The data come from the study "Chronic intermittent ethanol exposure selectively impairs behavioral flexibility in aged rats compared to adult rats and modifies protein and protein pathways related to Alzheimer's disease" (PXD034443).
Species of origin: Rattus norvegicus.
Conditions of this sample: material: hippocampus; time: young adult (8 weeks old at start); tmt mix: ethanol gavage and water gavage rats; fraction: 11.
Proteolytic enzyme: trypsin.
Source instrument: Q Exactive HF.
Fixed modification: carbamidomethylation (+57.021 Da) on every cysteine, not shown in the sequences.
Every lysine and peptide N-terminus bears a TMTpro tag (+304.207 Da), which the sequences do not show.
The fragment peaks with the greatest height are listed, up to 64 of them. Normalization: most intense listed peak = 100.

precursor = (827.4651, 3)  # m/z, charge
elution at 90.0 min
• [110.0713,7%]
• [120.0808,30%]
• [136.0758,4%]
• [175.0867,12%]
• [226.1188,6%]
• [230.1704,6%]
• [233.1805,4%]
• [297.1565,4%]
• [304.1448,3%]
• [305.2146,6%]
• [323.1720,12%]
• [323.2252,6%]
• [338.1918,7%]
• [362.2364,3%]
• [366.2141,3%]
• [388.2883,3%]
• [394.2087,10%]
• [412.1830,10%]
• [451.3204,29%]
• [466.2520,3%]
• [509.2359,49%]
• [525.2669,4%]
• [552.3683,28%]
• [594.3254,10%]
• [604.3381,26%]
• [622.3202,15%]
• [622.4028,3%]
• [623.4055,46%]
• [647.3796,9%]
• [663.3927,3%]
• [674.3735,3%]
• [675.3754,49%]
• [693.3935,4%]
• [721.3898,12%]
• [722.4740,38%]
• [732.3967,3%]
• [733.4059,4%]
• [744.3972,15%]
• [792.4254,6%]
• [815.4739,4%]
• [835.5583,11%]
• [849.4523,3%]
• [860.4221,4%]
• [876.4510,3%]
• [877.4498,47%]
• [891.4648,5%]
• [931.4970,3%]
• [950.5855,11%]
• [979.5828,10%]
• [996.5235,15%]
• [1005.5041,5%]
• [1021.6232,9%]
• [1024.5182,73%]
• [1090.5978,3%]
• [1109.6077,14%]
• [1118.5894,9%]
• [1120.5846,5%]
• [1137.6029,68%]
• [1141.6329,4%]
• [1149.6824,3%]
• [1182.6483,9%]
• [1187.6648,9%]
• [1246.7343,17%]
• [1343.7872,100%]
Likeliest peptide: GQNAW(+15.99)FLPPQADIVATK, probability 90%
PTMs: oxidation on W5
Elemental formula: C102[13C]14H180N24[15N]4O31
Monoisotopic mass: 2479.3720 Da
Precursor error: +0.6 ppm
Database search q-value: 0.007
Species: Rattus norvegicus
Fragment assignments:
| m/z | ion |
|---|---|
| 120.0808 | F immonium |
| 226.1188 | PQ internal |
| 297.1565 | PQA internal |
| 305.2146 | intact tag |
| 323.1720 | PPQ internal |
| 362.2364 | b(1) |
| 394.2087 | PPQA internal |
| 412.1830 | PQAD internal |
| 451.3204 | y(1) |
| 509.2359 | PPQAD internal |
| 525.2669 | PQADI internal |
| 552.3683 | y(2) |
| 604.3381 | b(3) |
| 622.3202 | PPQADI internal |
| 623.4055 | y(3) |
| 647.3796 | a(4) |
| 663.3927 | y(10)-H2O²⁺ |
| 675.3754 | b(4) |
| 722.4740 | y(4) |
| 835.5583 | y(5) |
| 849.4523 | a(5) |
| 860.4221 | b(5)-NH3 |
| 877.4498 | b(5) |
| 950.5855 | y(6) |
| 996.5235 | a(6) |
| 1021.6232 | y(7) |
| 1024.5182 | b(6) |
| 1109.6077 | a(7) |
| 1120.5846 | b(7)-NH3 |
| 1137.6029 | b(7) |
| 1149.6824 | y(8) |
| 1246.7343 | y(9) |
| 1343.7872 | y(10) |